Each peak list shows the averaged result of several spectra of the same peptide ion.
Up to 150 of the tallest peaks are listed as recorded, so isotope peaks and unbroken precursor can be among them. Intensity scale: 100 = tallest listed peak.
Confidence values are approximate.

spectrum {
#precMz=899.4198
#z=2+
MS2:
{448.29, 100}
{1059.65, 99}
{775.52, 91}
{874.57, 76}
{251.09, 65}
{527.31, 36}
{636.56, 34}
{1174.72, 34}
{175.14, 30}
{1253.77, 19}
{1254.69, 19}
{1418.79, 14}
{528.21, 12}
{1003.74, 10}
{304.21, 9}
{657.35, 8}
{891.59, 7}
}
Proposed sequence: SYEM[+15.9949]PDGQVITIGSER (very high, 99%)
Elemental formula: C75H120N20O29S
Monoisotopic mass: 1796.8251 Da
Intensity explained: 93%
Backbone bonds with an ion: 10 of 15
Order taken from the database: S1-Y2, G7-Q8, I10-I12, G13-S14
Peak labels:
175.14 → y1
251.09 → b2
304.21 → y2
448.29 → y4
527.31 → b4
528.21 → b4 isotope
636.56 → y12^2
775.52 → y7
874.57 → y8
1059.65 → y10
1174.72 → y11
1253.77 → y12-H2O
1418.79 → y13

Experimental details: The sample originates from Zea mays. Fragmented using HCD. Fragments were measured at unit resolution, so match them within 0.5 m/z.